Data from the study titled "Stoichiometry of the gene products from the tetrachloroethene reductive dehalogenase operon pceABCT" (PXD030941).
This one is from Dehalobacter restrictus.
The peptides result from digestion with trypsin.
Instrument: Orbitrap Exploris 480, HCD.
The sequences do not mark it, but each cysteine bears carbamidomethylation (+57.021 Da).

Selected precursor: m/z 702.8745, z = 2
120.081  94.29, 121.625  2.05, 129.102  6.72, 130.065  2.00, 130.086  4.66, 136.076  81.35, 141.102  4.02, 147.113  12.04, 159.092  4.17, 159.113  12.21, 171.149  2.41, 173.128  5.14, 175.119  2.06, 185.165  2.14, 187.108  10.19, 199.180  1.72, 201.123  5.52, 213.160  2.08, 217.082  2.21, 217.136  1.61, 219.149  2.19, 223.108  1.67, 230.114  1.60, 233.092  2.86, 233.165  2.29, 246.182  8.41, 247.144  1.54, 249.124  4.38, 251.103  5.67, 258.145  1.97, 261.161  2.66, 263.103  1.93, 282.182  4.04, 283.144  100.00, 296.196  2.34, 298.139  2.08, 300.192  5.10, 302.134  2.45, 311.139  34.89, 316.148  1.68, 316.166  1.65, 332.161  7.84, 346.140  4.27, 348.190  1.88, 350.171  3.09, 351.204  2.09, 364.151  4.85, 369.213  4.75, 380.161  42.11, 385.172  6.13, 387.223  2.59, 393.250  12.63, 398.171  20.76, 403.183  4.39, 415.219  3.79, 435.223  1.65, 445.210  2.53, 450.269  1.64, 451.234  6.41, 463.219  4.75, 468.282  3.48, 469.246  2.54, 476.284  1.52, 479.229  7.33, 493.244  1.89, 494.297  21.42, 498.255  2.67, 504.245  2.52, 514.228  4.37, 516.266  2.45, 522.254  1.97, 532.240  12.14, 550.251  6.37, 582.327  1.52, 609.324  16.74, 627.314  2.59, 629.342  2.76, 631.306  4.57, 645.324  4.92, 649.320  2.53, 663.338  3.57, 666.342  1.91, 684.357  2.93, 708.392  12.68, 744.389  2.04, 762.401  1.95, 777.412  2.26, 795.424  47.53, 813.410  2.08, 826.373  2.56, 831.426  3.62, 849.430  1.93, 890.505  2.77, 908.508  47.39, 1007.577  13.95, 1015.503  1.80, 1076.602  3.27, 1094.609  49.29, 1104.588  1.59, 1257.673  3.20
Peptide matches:
#1 FYSVLSVDTFVK (confidence 99%)
Elemental formula: C68H101N13O19
Monoisotopic mass: 1403.7337 Da
Mass error: +0.6 ppm
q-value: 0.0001
Protein match: Histidinol dehydrogenase (hisD, A0A857DL73)
Protein positions: 375-386
Peak identities:
147.113 y1
246.182 y2
393.250 y3
494.297 y4
609.324 y5
708.392 y6
795.424 y7
908.508 y8
1007.577 y9
1094.609 y10
1257.673 y11
629.342 y11^2+
311.139 b2
398.171 b3
129.102 y1-18
130.086 y1-17
476.284 y4-18
777.412 y7-18
890.505 y8-18
1076.602 y10-18
380.161 b3-18
479.229 b4-18
283.144 a2
159.113 int SV-28
173.128 int LS-28
185.165 int VL-28
187.108 int SV
201.123 int LS
213.160 int VL
217.082 int DT
219.149 int FV-28
223.108 int YS-28
233.092 int YS-18
247.144 int FV
249.124 int TF
251.103 int YS
282.182 int SVL-18
298.139 int VDT-18
300.192 int SVL
302.134 int SVD
316.148 int VDT
332.161 int YSV-18
346.140 int DTF-18
348.190 int TFV
350.171 int YSV
364.151 int DTF
387.223 int SVLS
403.183 int SVDT
415.219 int LSVD
463.219 int VDTF
120.081 imm(F)
136.076 imm(Y)